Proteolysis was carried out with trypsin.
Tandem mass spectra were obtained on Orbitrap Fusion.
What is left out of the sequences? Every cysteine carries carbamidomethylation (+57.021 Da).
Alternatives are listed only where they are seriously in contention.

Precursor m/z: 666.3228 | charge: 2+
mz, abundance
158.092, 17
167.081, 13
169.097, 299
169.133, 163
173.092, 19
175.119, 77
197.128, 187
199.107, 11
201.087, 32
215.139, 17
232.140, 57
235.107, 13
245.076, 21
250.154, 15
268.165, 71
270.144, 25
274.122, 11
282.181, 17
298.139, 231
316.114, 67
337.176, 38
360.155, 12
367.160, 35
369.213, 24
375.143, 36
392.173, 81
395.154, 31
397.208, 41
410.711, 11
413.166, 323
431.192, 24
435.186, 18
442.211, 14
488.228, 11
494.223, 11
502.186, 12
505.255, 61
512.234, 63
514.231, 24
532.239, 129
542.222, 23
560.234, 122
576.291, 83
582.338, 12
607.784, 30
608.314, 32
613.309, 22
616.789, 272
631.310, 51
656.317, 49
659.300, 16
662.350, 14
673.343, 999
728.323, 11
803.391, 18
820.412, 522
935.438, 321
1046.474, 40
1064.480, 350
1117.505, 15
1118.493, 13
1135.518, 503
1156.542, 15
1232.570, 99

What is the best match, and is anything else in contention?
VPAEDFPALCGR
Match confidence: 99%

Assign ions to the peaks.
158.09,y1-NH3
169.10,int. PA
169.13,a2
173.09,int. AE-CO
175.12,y1
197.13,b2
201.09,int. AE
232.14,y2
245.08,int. ED
250.15,b3-H2O
268.17,b3
274.12,int. LC
282.18,int. PAL
298.14,int. PAE
316.11,int. AED
337.18,y6++
360.16,int. DFP
369.21,a4
375.14,y3-NH3
392.17,y3
397.21,b4
410.71,y7++
413.17,int. PAED
431.19,int. DFPA
442.21,int. PALC
488.23,y4-NH3
494.22,b5-H2O
505.26,y4
512.23,b5
560.23,int. PAEDF
576.29,y5
607.78,y11-H2O++
616.79,y11++
631.31,a6
656.32,y6-NH3
659.30,b6
673.34,y6
803.39,y7-NH3
820.41,y7
935.44,y8
1046.47,y9-H2O
1064.48,y9
1117.51,y10-H2O
1118.49,y10-NH3
1135.52,y10
1232.57,y11

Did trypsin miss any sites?
There are none.

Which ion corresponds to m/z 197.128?
m/z 197.128 is assigned as b2, that is, the first 2 residues (VP), charge 1+.